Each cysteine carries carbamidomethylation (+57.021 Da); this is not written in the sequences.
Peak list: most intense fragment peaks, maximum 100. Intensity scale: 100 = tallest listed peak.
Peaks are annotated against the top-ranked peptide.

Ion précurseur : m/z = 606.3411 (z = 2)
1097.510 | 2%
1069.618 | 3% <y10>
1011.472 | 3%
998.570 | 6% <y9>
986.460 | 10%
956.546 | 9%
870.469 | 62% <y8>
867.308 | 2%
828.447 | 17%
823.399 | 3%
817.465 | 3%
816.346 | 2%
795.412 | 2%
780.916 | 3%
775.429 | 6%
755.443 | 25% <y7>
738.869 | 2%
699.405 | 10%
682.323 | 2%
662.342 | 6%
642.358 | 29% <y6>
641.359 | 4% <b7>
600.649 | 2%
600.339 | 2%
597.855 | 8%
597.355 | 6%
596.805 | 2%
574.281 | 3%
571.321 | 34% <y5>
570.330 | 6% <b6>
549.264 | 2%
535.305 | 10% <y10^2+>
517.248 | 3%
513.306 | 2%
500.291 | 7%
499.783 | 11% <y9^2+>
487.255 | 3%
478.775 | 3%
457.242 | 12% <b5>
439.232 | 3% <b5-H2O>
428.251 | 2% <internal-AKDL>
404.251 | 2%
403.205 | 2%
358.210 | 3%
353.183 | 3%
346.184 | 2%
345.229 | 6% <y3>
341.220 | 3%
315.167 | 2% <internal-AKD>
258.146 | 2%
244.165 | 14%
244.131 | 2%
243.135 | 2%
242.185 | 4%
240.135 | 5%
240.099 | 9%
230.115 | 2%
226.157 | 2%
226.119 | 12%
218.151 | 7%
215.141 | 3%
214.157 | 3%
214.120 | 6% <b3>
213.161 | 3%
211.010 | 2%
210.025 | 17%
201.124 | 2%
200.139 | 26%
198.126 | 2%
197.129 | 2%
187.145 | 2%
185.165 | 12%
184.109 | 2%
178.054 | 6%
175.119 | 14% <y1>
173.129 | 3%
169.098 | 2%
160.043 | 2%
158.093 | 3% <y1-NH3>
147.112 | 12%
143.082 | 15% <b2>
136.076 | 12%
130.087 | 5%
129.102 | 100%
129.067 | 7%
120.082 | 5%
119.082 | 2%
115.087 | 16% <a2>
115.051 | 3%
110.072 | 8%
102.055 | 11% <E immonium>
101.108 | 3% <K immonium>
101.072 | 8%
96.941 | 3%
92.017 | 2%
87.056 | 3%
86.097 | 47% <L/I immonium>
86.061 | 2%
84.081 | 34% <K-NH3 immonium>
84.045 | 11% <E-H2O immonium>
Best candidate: AAAKDLAPEGIR
Probability correct: 99%
Modifications: none
Precursor error: +0.5 ppm
Explained intensity: 45%
Bond coverage: 8 of 11
From protein: Dehydrogenase/reductase 4 (Dhrs4, Q9VRJ4)
Position in protein: 234-245
Precursor neutral mass: 1210.668 Da

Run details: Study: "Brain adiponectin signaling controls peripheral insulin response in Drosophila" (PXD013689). Sample: Drosophila melanogaster. Digestion of the proteins employed trypsin. Spectrometer: Q Exactive.